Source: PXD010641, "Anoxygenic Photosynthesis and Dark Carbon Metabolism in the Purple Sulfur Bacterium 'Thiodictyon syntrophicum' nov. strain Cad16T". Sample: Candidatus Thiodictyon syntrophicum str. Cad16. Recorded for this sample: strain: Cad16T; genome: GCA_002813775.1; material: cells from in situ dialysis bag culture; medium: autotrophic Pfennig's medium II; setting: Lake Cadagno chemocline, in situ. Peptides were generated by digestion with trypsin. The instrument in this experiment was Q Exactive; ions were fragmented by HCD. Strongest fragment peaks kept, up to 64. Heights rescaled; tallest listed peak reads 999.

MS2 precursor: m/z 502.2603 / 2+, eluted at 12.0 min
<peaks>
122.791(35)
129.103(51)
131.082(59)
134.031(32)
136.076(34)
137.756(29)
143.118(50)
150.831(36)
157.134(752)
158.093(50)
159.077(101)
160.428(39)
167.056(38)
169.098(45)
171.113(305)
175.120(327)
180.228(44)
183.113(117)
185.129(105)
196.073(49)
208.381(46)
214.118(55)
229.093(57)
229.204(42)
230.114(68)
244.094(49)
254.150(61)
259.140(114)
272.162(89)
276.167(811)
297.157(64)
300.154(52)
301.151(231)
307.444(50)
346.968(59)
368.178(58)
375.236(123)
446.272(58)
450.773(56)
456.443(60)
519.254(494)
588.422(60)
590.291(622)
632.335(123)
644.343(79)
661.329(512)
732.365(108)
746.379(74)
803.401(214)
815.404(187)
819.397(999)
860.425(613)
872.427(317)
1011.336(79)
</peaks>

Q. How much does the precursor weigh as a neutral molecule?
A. (m/z − 1.00728) × 2 = 1002.506 Da.

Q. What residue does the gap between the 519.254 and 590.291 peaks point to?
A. A difference of 71.037 is observed; it matches alanine (A), residue mass 71.037.

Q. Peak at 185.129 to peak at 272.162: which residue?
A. A difference of 87.033 is observed; it matches serine (S), residue mass 87.032.

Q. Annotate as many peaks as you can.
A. y1 at 175.120, y2 at 276.167, y5 at 519.254, y6 at 590.291, y7 at 661.329, y8 at 732.365, y9 at 819.397, b2 at 185.129, b3 at 272.162, y1-NH3 at 158.093, y2-NH3 at 259.140, b3-H2O at 254.150, a2 at 157.134, int. SA-CO at 131.082, int. SA at 159.077, int. AAA at 214.118, int. SAA at 230.114, int. GGE at 244.094, int. SAAA at 301.151

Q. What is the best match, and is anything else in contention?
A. AISAAAGGETR
Probability: 0.99
Other possibilities: none in contention

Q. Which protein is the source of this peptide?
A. VWA domain-containing protein (THSYN_30880, A0A2K8UIE6), residues 565 to 575.